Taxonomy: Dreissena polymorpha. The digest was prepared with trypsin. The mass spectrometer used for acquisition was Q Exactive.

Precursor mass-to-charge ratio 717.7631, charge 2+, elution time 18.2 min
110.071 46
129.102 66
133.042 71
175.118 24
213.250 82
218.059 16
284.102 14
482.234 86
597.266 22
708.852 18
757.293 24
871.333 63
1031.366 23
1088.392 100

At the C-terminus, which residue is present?
Arginine, i.e. R.

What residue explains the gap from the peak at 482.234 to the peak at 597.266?
The spacing of 115.032 matches aspartate (D), whose residue mass is 115.027.

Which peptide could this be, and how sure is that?
VSC[Carbamidomethyl]GC[Carbamidomethyl]NC[Carbamidomethyl]DGSYR, very strong

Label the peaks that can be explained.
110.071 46 unassigned
129.102 66 unassigned
133.042 71 immonium C(cam)
175.118 24 y1
213.250 82 unassigned
218.059 16 internal-C[Carbamidomethyl]G
284.102 14 unassigned
482.234 86 y4
597.266 22 y5
708.852 18 unassigned
757.293 24 y6
871.333 63 y7
1031.366 23 y8
1088.392 100 y9

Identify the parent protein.
Uncharacterized protein (DPMN_031324, A0A9D4RH80), residues 1178 to 1189.

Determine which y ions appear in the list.
y1, y4, y5, y6, y7, y8 and y9.

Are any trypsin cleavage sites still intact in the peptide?
No.

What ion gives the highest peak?
mz=1088.392; ion=y9; description=the last 9 residues (GCNCDGSYR), charge 1+